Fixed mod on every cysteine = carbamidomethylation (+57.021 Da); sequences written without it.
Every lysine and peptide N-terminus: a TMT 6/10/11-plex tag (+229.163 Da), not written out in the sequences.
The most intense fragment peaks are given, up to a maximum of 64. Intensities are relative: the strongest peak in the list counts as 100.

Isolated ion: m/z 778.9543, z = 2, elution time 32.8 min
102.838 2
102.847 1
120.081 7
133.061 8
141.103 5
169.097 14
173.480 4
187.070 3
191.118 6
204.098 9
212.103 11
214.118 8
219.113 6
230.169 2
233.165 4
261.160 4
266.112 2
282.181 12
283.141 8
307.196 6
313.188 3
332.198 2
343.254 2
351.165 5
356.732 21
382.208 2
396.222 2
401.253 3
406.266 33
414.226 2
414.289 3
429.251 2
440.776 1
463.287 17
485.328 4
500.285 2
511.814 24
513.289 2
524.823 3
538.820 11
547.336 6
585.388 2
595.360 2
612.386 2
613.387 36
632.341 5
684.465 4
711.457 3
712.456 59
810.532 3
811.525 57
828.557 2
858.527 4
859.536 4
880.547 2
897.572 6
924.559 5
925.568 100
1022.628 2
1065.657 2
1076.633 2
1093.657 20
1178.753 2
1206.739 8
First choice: LAAQVVNPALFAN
Certainty: firm
Could also be: n/a
Chemical formula: C69[13C]4H118N17[15N]O19 | Theoretical neutral mass: 1555.8925 Da | Mass error: +1.0 ppm | Share of listed intensity explained: 73% | Order not shown by the fragments: none
Annotated peaks: 120.081 -> immonium F; 133.061 -> y(1); 141.103 -> int(PA-CO); 169.097 -> int(PA); 187.070 -> y(2)-NH3; 191.118 -> int(FA-CO); 204.098 -> y(2); 212.103 -> int(NP); 214.118 -> int(VN); 219.113 -> int(FA); 230.169 -> cleaved tag; 233.165 -> int(LF-CO); 261.160 -> int(LF); 282.181 -> int(PAL); 283.141 -> int(NPA); 313.188 -> int(VVN); 332.198 -> int(ALF); 343.254 -> b(1); 351.165 -> y(3); 382.208 -> int(VNPA); 396.222 -> int(NPAL); 414.289 -> b(2); 429.251 -> int(PALF); 485.328 -> b(3); 500.285 -> int(PALFA); 585.388 -> a(4); 613.387 -> b(4); 632.341 -> y(6); 684.465 -> a(5); 712.456 -> b(5); 811.525 -> b(6); 897.572 -> a(7); 925.568 -> b(7); 1022.628 -> b(8); 1065.657 -> a(9); 1076.633 -> b(9)-NH3; 1093.657 -> b(9); 1178.753 -> a(10); 1206.739 -> b(10)

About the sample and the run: The biological source of the sample is Chlamydomonas reinhardtii. The sample: material: extracellular vesicles from culture medium. Protein digestion was performed with trypsin. Recorded with HCD fragmentation (instrument: Orbitrap Fusion).